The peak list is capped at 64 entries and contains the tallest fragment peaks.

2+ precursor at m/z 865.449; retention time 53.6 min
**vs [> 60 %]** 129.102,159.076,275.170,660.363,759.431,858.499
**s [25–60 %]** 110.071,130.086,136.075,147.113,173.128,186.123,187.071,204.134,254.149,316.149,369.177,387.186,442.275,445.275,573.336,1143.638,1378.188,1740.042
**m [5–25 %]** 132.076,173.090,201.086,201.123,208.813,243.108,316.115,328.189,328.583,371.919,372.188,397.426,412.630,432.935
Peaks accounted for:
147.113  y(1) +K
204.134  y(2) +G
275.170  y(3) +A
445.275  y(5) +GI
573.336  y(6) +Q
660.363  y(7) +S
759.431  y(8) +V
858.499  y(9) +V
1143.638  y(12) +GDI
159.076  b(2) +AS
387.186  b(4) +LD
129.102  y(1)-H2O
130.086  y(1)-NH3
186.123  y(2)-H2O
254.149  b(3)-H2O
369.177  b(4)-H2O
173.090  internal-AE-CO
173.128  internal-SL-CO
187.071  internal-DA
201.086  internal-AE
201.123  internal-SL
316.115  internal-DAE
316.149  internal-SLD
372.188  internal-VSQG
Rank 1: ASLDAEGDIVVSQGIAGK (firm, 99%)
Modifications: none
Formula: C73H124N20O28
Theoretical neutral mass: 1728.8894 Da
Matched intensity: 76%
Bond coverage: 11 of 17
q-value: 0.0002
Protein: RNA-binding protein KhpB N-terminal domain-containing protein (HMPREF9195_00322, A0AA87TH49)
Location: 407-424
Neutral mass: 1728.883 Da
Order not shown by the fragments: A1-S2, L3-D4, A5-E6, G7-I9, G14-I15

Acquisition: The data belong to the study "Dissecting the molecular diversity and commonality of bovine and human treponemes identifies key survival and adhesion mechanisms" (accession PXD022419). The sample: material: cell pellet. Protein digestion was performed with trypsin. Acquired on Q Exactive.